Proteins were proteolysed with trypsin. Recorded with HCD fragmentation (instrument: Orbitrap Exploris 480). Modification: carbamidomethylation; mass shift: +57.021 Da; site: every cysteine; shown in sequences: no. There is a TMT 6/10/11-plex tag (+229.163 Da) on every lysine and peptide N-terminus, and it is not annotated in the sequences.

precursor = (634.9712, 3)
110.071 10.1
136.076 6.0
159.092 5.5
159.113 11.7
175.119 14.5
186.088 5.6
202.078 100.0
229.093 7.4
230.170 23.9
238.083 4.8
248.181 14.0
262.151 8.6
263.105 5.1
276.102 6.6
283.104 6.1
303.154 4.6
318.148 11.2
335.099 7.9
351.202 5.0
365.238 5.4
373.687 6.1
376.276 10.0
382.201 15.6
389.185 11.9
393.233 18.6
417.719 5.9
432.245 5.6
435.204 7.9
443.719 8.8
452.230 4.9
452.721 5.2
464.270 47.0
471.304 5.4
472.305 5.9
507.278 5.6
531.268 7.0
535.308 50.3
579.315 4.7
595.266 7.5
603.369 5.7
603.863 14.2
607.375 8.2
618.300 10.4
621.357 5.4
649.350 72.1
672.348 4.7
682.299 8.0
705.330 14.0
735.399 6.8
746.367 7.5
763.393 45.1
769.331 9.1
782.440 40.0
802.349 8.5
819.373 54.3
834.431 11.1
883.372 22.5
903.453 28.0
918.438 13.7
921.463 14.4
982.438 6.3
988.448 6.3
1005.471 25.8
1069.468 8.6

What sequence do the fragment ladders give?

The precursor m/z of 634.9712 at charge 3+ translates to a neutral mass of 1901.892 Da.

Reading from the C-terminal end, the y series starts at water plus a proton (19.018):
y1 175.119: +156.101 = R
y2 262.151: +87.032 = S
y4 595.266: +333.115 = tentatively M(+15.99) + W, order unknown
y5 682.299: +87.033 = S
y6 769.331: +87.032 = S
y7 883.372: +114.041 = N
y8 982.438: +99.066 = V
y9 1069.468: +87.030 = S
Mass difference, last y ion to MH+: 833.43 = a gap of unknown composition

Reading from the N-terminal end, the b series starts at a proton (1.007):
b1 393.233: +392.226 = Y with the terminal +229.16
b2 464.270: +71.037 = A
b3 535.308: +71.038 = A
b4 649.350: +114.042 = N
b5 763.393: +114.043 = N
b6 834.431: +71.038 = A
b7 921.463: +87.032 = S

Together the steps give YAANNASVNSS[333.115 Da]SR, with each open stretch written as its mass.

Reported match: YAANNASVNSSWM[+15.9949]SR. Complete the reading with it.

The gap of 333.115 is WM[+15.9949], calculated 333.115.
Its calculated mass is 1901.889 Da, and the precursor gives 1901.892.

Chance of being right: 0.99
Interpreted peaks:
136.076  Y immonium
159.092  W immonium
175.119  y1
186.088  AN internal
229.093  NN internal
230.170  tag ion
262.151  y2
365.238  a1
393.233  b1
464.270  b2
531.268  y4-CH4SO
535.308  b3
595.266  y4
618.300  y5-CH4SO
621.357  a4
649.350  b4
682.299  y5
705.330  y6-CH4SO
735.399  a5
746.367  b5-NH3
763.393  b5
769.331  y6
819.373  y7-CH4SO
834.431  b6
883.372  y7
903.453  b7-H2O
918.438  y8-CH4SO
921.463  b7
982.438  y8
1005.471  y9-CH4SO
1069.468  y9